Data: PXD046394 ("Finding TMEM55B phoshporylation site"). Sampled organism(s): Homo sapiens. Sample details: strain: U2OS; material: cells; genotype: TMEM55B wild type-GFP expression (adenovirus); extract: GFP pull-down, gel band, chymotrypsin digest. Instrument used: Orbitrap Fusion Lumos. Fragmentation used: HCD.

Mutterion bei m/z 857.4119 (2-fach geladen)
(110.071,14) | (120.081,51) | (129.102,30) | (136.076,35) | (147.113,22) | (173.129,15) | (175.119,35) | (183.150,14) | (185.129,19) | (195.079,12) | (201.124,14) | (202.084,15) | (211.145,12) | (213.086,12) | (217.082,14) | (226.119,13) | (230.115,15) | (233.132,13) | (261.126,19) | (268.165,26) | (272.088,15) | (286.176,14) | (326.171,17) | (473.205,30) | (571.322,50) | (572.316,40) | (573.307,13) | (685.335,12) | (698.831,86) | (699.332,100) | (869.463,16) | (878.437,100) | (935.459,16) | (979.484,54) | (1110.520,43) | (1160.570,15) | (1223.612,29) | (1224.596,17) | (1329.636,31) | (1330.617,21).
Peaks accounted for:
ion	m/z
y1 +R	175.12
y8	878.44
y9 +T	979.48
y10 +M	1110.52
y11 +L	1223.61
b2-H2O	213.09
b3-H2O	326.17
b4-H2O	473.21
b11-CH4SO	1160.57
immonium F	120.08
Suggested sequence: ETIM(ox)LMTPGSFLSDR
Assignment confidence: 0.90
Mods: oxidation on M4; Formula: C73H120N18O25S2; Precursor mass error: -1.2 ppm; Explained intensity: 35%; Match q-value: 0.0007; Species: Homo sapiens; Stretches of unproven order: E1-M4, P8-D14